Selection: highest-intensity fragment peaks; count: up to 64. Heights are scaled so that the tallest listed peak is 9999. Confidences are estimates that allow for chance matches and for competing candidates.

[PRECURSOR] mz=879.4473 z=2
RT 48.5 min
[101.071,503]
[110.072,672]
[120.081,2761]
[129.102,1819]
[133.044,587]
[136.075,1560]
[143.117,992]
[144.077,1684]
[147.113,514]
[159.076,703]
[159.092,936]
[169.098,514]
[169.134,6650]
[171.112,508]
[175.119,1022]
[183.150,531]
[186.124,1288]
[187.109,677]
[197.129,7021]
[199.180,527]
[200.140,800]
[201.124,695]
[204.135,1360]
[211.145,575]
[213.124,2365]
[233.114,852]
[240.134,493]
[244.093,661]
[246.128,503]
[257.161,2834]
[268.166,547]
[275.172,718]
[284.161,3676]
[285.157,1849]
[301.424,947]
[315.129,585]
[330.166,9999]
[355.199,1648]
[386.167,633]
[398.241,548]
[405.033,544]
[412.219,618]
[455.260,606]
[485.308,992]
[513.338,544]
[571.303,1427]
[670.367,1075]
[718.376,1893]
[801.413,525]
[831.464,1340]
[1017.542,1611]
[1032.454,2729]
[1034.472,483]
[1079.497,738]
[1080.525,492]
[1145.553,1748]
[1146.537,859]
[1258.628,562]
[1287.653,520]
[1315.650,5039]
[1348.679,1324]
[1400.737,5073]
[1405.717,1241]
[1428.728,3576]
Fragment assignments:
233.114  y2
330.166  y3
571.303  b4
670.367  b5
1032.454  b8
1145.553  b9
1258.628  b10
1315.650  b11
1428.728  b12
1287.653  a11
1400.737  a12
268.166  int GIP
133.044  C(cam) immonium
159.092  W immonium
Match: RLWDVSC[Carbamidomethyl]DLLGIPVD (prob. 99%)
PTMs: carbamidomethylation on C7; Theoretical neutral mass: 1756.8818 Da; Explained intensity: 35%; Bond coverage: 8 of 14; Neutral mass: 1756.880 Da; Residues whose order the peaks leave open: R1-D4, S6-D8, V14-D15

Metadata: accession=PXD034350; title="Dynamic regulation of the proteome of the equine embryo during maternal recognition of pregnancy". The specimen is from Equus caballus. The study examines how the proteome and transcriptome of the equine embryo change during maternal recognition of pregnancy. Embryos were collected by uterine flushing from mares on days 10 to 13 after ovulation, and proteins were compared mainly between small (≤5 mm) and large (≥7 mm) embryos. Recorded for this sample: material: embryo (conceptus). Digested with trypsin. Instrument used: Q Exactive HF. Fragmentation used: HCD.